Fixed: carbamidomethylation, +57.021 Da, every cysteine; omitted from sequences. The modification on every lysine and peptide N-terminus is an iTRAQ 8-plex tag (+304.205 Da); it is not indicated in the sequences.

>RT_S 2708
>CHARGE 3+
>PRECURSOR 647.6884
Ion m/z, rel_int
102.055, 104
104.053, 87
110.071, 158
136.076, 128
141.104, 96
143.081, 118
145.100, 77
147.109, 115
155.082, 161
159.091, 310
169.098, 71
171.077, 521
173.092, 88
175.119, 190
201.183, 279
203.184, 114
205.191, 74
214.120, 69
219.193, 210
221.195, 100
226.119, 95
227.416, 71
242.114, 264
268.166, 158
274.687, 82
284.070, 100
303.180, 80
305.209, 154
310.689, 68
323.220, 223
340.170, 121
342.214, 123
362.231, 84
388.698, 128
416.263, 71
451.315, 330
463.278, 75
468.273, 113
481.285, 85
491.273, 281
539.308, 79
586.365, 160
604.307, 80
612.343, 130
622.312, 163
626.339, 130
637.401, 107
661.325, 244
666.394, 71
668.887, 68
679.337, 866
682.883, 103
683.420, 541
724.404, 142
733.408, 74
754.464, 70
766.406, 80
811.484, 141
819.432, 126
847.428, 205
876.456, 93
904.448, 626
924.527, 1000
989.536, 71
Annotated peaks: Imm-E 102.055, Imm-M 104.053, internal P[Oxidation]G-CO 143.081, internal GP 155.082, internal PA 169.098, internal P[Oxidation]G 171.077, y1+ 175.119, internal GPA 226.119, internal P[Oxidation]GA 242.114, internal PGL 268.166, y3+ 303.180, y7++ 342.214, b1+ 362.231, y4+ 416.263, a2+ 463.278, b2+ 491.273, y12-NH3++ 539.308, y6+ 586.365, b3-H2O+ 604.307, b3+ 622.312, b4-H2O+ 661.325, y7-NH3+ 666.394, b4+ 679.337, y7+ 683.420, y8+ 754.464, y9+ 811.484, a6+ 819.432, b6+ 847.428, a7+ 876.456, b7+ 904.448, y10+ 924.527
Peptide call: GEMGPAGIP[Oxidation]GAPGLLGAR
Estimated probability: 0.99
Molecular formula: C77[13C]7H141N24[15N]O25S | Calculated mass: 1940.0456 Da | Matched intensity: 62% | Cleavages seen: 14 of 17 | Observed mass: 1940.043 Da | Order not shown by the fragments: P5-A6, G13-L14, G16-A17

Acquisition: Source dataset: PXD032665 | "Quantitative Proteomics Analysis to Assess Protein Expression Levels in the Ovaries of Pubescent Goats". Species: Capra hircus. Sample details: strain: Anhui white goat; material: ovary; itraq mix: prepubertal and pubertal ovaries. Peptides were produced with trypsin as the protease. Measurements were performed with Q Exactive HF as the instrument.